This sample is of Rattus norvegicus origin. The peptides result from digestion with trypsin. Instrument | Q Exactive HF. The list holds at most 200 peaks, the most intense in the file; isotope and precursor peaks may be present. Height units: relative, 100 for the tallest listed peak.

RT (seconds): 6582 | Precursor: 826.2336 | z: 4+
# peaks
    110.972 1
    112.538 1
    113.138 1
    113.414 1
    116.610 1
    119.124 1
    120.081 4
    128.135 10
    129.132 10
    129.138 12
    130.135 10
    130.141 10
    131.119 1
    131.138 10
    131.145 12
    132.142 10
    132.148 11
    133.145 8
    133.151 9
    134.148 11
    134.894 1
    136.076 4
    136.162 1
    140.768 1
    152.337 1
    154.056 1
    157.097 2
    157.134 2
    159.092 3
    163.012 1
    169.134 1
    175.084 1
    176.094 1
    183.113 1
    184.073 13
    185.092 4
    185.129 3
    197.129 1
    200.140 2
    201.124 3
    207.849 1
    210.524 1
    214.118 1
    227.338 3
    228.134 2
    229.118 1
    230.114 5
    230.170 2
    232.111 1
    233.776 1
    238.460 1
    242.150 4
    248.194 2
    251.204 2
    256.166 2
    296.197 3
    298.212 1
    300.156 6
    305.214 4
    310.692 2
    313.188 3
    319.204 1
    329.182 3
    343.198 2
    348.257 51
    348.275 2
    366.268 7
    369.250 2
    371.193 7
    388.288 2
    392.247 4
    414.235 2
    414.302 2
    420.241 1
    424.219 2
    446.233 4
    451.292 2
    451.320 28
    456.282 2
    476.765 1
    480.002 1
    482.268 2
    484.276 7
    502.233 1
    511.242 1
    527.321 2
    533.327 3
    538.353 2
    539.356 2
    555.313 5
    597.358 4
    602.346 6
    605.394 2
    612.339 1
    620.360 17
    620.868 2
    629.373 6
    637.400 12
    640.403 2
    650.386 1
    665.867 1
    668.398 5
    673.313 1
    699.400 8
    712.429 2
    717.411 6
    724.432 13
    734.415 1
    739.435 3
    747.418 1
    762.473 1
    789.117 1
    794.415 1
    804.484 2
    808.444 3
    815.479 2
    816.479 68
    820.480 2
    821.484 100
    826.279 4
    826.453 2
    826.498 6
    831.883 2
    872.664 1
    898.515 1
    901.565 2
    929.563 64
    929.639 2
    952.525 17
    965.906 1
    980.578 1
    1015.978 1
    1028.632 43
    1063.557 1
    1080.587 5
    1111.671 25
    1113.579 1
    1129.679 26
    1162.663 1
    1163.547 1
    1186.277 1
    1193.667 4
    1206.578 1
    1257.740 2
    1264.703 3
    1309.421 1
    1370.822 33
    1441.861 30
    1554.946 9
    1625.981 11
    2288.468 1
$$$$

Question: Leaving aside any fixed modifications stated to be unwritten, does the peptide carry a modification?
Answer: Yes, a TMTpro tag on the N-terminus and a TMTpro tag on K25.

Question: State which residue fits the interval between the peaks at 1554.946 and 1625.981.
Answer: With a residue mass of 71.037, alanine (A) matches the gap of 71.035.

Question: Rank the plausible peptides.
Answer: (tmtpro)-DLSPVIVTQLALAIADLALQMPSWK(tmtpro)
Assignment confidence: 0.99

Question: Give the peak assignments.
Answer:
451.320  y1
637.400  y2
319.204  y2^2
724.432  y3
821.484  y4
952.525  y5
476.765  y5^2
1080.587  y6
1193.667  y7
1264.703  y8
420.241  b1
533.327  b2
620.360  b3
717.411  b4
816.479  b5
929.563  b6
1028.632  b7
1129.679  b8
1257.740  b9
1370.822  b10
1441.861  b11
1554.946  b12
1625.981  b13
310.692  y2-NH3^2
1063.557  y6-NH3
602.346  b3-H2O
699.400  b4-H2O
1111.671  b8-H2O
392.247  a1
901.565  a6
157.097  internal-SP-CO
157.134  internal-LA-CO
169.134  internal-PV-CO
183.113  internal-LS-H2O
185.092  internal-SP
185.129  internal-LA
197.129  internal-PV
201.124  internal-LS
229.118  internal-DL
230.114  internal-TQ
242.150  internal-QL
256.166  internal-ALA
298.212  internal-LAL
300.156  internal-IAD
313.188  internal-QLA
329.182  internal-VTQ
343.198  internal-TQL
369.250  internal-LALA
371.193  internal-AIAD
414.235  internal-TQLA
159.092  immonium W
305.214  whole tag
128.135  reporter
129.132  reporter
129.138  reporter
130.135  reporter
130.141  reporter
131.138  reporter
131.145  reporter
132.142  reporter
132.148  reporter
133.145  reporter
133.151  reporter
134.148  reporter

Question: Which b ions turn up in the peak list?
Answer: b1, b2, b3, b4, b5, b6, b7, b8, b9, b10, b11, b12 and b13.

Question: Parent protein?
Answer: Transportin 3 (Tnpo3, D4AAM0), residues 99 to 123.